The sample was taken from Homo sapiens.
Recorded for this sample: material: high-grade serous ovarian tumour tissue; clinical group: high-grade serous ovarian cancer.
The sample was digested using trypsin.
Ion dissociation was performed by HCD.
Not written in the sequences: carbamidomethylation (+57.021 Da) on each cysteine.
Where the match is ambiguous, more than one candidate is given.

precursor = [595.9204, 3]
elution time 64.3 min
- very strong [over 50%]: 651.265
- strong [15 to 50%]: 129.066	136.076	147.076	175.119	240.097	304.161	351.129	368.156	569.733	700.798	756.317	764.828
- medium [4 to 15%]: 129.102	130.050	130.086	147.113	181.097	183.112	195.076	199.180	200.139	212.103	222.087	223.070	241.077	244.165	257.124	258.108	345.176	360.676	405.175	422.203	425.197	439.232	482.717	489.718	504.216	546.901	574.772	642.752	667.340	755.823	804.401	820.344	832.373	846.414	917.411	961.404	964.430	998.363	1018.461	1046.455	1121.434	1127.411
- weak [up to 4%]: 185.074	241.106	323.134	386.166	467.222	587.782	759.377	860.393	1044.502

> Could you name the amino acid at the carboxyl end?
Arginine, written R.

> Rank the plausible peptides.
EQQVYCEEMREER
How sure: 0.99
Runners-up: n/a

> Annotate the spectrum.
immonium Y at 136.076, y1 at 175.119, b2-H2O at 240.097, int. QQ at 257.124, b2 at 258.108, y2 at 304.161, y5++ at 360.676, b3-H2O at 368.156, b3 at 386.166, y6++ at 425.197, b4-H2O at 467.222, y7++ at 489.718, y8++ at 569.733, y9-NH3++ at 642.752, y9++ at 651.265, y10++ at 700.798, y11-H2O++ at 755.823, y11-NH3++ at 756.317, y11++ at 764.828, y12-NH3++ at 820.344, y7-NH3 at 961.404, y8-NH3 at 1121.434

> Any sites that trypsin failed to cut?
Uncut after R10; total 1.

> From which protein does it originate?
Mitofusin-2 (MFN2, O95140), residues 385 to 397.

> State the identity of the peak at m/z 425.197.
The m/z 425.197 peak is y6++, meaning the last 6 residues (EMREER), charge 2+.